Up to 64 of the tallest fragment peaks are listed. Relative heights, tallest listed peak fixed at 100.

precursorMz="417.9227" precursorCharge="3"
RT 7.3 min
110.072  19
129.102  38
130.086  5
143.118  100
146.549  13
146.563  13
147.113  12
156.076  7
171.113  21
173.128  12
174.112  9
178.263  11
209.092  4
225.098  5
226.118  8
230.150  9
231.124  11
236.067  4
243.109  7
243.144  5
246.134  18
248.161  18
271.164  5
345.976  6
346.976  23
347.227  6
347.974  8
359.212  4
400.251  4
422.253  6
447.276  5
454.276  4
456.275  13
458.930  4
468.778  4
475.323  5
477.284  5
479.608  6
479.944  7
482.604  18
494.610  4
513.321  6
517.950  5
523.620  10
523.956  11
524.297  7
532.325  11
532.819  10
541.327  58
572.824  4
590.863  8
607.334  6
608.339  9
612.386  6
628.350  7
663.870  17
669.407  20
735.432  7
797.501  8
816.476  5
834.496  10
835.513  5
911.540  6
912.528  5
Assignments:
- a2, 143.118
- y10^2, 541.327
- y1-18, 129.102
- b2, 171.113
- y6, 669.407
- Imm-H, 110.072
- y2, 248.161
- y8^2, 456.275
- y1, 147.113
- y10-18^2, 532.325
- y10-17^2, 532.819
- y2-18, 230.150
- y11^2, 590.863
- y7, 797.501
- y5, 612.386
- internal GHKV, 422.253
- y8, 911.540
- y3, 347.227
- internal NK, 243.144
- y4, 475.323
- y1-17, 130.086
Likeliest peptide: AVGLNKGHKVTK, probability 0.99
Modifications: none; Formula: C55H98N18O15; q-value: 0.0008; Source protein: Large ribosomal subunit protein eL36 (RPL36, Q9Y3U8)

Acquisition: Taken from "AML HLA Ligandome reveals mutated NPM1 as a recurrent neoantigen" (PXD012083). Taxon: Homo sapiens. Sample details: clinical group: acute myeloid leukemia; extract: HLA-bound peptides (immunoprecipitation). The peptides went into the measurement without being digested by a protease. Fragmentation was done with HCD.